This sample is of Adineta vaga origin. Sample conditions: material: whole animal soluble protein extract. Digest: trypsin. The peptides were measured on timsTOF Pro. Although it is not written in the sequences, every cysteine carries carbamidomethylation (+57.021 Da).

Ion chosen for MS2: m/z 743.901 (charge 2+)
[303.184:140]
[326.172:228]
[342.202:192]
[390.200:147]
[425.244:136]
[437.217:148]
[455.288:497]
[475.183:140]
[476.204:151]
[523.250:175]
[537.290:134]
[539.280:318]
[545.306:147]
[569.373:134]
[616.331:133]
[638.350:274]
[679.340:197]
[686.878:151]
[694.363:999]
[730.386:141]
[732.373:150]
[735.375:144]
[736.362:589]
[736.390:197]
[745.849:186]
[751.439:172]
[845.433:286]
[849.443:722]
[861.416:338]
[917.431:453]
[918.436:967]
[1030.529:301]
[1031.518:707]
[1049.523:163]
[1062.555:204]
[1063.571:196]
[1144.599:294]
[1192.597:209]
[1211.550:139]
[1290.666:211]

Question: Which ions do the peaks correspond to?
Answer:
m/z 326.172: int(PVE)
m/z 523.250: y5
m/z 539.280: b5
m/z 638.350: b6
m/z 679.340: y7
m/z 694.363: y14^2
m/z 736.362: y8
m/z 751.439: b7
m/z 849.443: y9
m/z 1062.555: y11
m/z 1290.666: y13

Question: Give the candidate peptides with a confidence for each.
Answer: VPVENVLGGVGN[Deamidated]GFK
Probability: 0.90

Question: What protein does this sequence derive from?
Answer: Very long-chain specific acyl-CoA dehydrogenase, mitochondrial (XAT740_LOCUS51344, A0A816CXT5, Adineta ricciae), residues 767 to 781 (not unique: other genes encoding it, 4).

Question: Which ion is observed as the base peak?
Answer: The ion y14^2 gives the peak at m/z 694.363; it corresponds to the last 14 residues (PVENVLGGVGNGFK), charge 2+.

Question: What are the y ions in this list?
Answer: y5, y7, y8, y9, y11, y13 and y14.